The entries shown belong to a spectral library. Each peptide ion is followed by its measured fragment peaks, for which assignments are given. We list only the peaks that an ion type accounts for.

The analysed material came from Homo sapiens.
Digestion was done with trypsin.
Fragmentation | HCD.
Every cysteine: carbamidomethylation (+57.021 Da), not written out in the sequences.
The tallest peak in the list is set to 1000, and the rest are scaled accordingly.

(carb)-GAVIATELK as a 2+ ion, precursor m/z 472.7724
129.102[84] [y1-H2O]
130.086[55] [y1-NH3]
143.117[49] [internal-AV-CO]
144.076[75] [a2]
147.112[112] [y1]
155.081[40] [internal-AT-H2O]
171.112[21] [internal-AV]
172.071[551] [b2]
173.091[79] [internal-AT]
185.128[43] [internal-IA]
185.164[136] [internal-VI-CO]
203.101[20] [internal-TE-CO]
213.086[25] [internal-TE-H2O]
213.159[55] [internal-VI]
231.096[81] [internal-TE]
242.185[32] [y2-H2O]
243.145[341] [a3]
260.196[292] [y2]
268.165[39] [internal-IAT-H2O]
271.139[504] [b3]
284.123[132] [internal-ATE-H2O]
286.175[48] [internal-IAT]
302.133[136] [internal-ATE]
344.180[49] [internal-TEL]
371.228[102] [y3-H2O]
384.221[69] [b4]
389.237[65] [y3]
415.217[165] [internal-IATE]
490.285[260] [y4]
543.312[95] [y5-H2O]
561.322[743] [y5]
656.393[55] [y6-H2O]
674.405[1000] [y6]
773.472[156] [y7]
844.505[27] [y8]
Estimated confidence: 99%

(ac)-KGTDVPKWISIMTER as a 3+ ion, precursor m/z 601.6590
102.055[231] [Imm-E]
143.118[193] [a1]
159.092[842] [Imm-W]
171.113[159] [b1]
175.119[434] [y1]
200.140[1000] [a2]
228.135[225] [b2]
405.209[163] [y3]
536.249[378] [y4]
649.333[242] [y5]
736.366[803] [y6]
768.427[430] [b7]
954.510[199] [b8]
Estimated confidence: 95%

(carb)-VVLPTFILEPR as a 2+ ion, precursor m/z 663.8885
120.080[53] [Imm-F]
143.081[323] [b1]
171.112[28] [internal-PT-CO]
175.118[31] [y1]
181.097[24] [internal-PT-H2O]
199.107[35] [internal-PT]
214.154[57] [a2]
242.149[608] [b2]
255.143[24] [y2-NH3]
272.170[273] [y2]
327.237[12] [a3]
355.233[58] [b3]
401.213[48] [y3]
459.259[42] [internal-LPTF]
486.777[68] [y8++]
514.296[66] [y4]
543.320[12] [y9++]
572.340[20] [internal-PTFIL]
627.378[73] [y5]
701.381[30] [internal-PTFILE]
774.446[117] [y6]
875.493[92] [y7]
954.534[36] [y8-H2O]
972.546[1000] [y8]
1085.631[80] [y9]
1184.701[49] [y10]
Estimated confidence: 99%

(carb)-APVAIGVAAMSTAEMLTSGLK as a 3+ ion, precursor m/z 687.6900
129.102[207] [y1-H2O]
130.086[109] [y1-NH3]
143.081[104] [internal-AA]
147.112[186] [y1]
157.097[96] [internal-GV]
169.133[307] [internal-PV-CO]
173.091[92] [internal-TA]
197.128[263] [internal-PV]
201.086[112] [internal-AE]
212.102[372] [b2]
228.133[203] [internal-GVA]
242.149[120] [internal-AIG]
268.164[592] [internal-PVA]
283.175[163] [a3]
299.170[192] [internal-GVAA]
311.170[552] [b3]
317.216[200] [y3]
381.249[173] [internal-PVAI]
382.207[682] [b4]
404.249[426] [y4]
438.270[206] [internal-PVAIG]
495.291[238] [b5]
505.296[713] [y5]
537.337[313] [internal-PVAIGV]
552.313[218] [b6]
618.380[508] [y6]
651.384[212] [b7]
722.417[153] [b8]
749.419[763] [y7]
878.461[1000] [y8]
949.499[784] [y9]
1050.544[427] [y10]
1119.574[119] [y11-H2O]
1137.575[632] [y11]
1268.614[189] [y12]
1339.648[122] [y13]
1410.683[135] [y14]
Estimated confidence: 99%